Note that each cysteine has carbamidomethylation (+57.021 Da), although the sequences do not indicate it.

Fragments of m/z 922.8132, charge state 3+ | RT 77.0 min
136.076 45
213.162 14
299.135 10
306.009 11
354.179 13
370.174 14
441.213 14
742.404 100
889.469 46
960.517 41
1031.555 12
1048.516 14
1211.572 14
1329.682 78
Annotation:
136.08,Y immonium
213.16,b2
299.14,int. PSN
354.18,int. PQQ
370.17,int. PSNA
441.21,int. PSNAA
742.40,y6
889.47,y7
960.52,y8
1031.56,y9
1048.52,b11
1211.57,b12
1329.68,y12
Likeliest peptide: IVGFGDSLMAGYLLPSNAAFPQQLEK [90%]
Molecular formula: C127H196N30O37S; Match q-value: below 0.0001; Protein: Lipase/acylhydrolase domain protein (BruAb1_0083, Q57FT4); Residues: 54-79; Taxon: Brucella abortus; Stretches of unproven order: I1-V2, G3-G11, P15-N17, P21-K26

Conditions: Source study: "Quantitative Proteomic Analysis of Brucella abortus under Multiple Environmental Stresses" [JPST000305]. Sample origin: Brucella abortus. Sample details: strain: 104-M; material: cells. The peptides come from proteins digested with trypsin. Tandem mass spectra were obtained on Q Exactive.